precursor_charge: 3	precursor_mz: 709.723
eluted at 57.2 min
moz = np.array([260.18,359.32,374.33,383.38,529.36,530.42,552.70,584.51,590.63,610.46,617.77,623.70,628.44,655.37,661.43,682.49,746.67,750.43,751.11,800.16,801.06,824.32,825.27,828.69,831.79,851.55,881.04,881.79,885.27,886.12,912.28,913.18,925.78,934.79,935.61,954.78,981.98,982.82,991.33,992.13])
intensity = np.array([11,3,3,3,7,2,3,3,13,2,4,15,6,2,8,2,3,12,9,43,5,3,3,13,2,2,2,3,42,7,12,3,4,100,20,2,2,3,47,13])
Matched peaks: y2 +LQ = 260.18, y3 +V = 359.32, y5 +GL = 529.36, y6 +V = 628.44, b5 = 851.55, b8++ +SEK(itraq8) = 750.43, b9++ +V = 800.16, b10++ +G = 828.69, b11++ +L = 885.27, b12++ +V = 934.79, b13++ +L = 991.33, y6-H2O = 610.46, y5 13C = 530.42
Best hit: (itraq8)-C(cam)P(ox)GTDSEK(itraq8)VGLVLQ
Confidence in the match: 0.70
Alternative assignments: none found

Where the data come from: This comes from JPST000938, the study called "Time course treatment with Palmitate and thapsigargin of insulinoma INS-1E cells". Species of origin: Rattus rattus. Recorded for this sample: material: INS-1E insulinoma cells; strain: INS-1E. The enzyme used for digestion was trypsin. Spectra were acquired by CID fragmentation; the instrument was LTQ Orbitrap Velos. Fragment m/z values are accurate only to about 0.5.